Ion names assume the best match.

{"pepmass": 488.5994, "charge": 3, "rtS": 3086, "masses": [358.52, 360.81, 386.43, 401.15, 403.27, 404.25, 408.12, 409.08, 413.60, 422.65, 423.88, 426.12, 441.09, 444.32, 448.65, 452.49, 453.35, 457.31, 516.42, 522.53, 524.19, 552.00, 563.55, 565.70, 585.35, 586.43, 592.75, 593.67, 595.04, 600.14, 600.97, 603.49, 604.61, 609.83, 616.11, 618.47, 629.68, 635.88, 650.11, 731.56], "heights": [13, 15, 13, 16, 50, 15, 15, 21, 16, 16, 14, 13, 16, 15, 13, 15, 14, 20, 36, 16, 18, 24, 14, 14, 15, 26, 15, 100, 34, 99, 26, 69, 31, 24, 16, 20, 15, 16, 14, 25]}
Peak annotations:
y3 +VER	403.27
y4 +I	516.42
y5 +S	603.49
y10^2+	595.04
y5 isotope	604.61
Potential peptides:
1. QFQKSEISIVER 99%
Modified residues: none
Monoisotopic mass: 1462.7780 Da
Intensity explained: 23%
Cleavages seen: 4 of 11
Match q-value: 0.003
From protein: Small ribosomal subunit protein uS7 (rps7, A0A8T5C136)
Species: Haloferax volcanii
Order not shown by the fragments: Q1-F2, Q3-I7, V10-R12

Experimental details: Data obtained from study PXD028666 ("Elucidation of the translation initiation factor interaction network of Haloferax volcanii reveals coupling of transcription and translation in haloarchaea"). Species: Haloferax volcanii. Sample conditions: material: cytoplasmic extract, nickel affinity eluate; extract: His6-tag co-affinity isolation, tryptic digest. Digestion: trypsin. Instrument: LTQ Orbitrap Velos; fragmentation: CID. The fragment scans are low resolution (about ±0.5 m/z).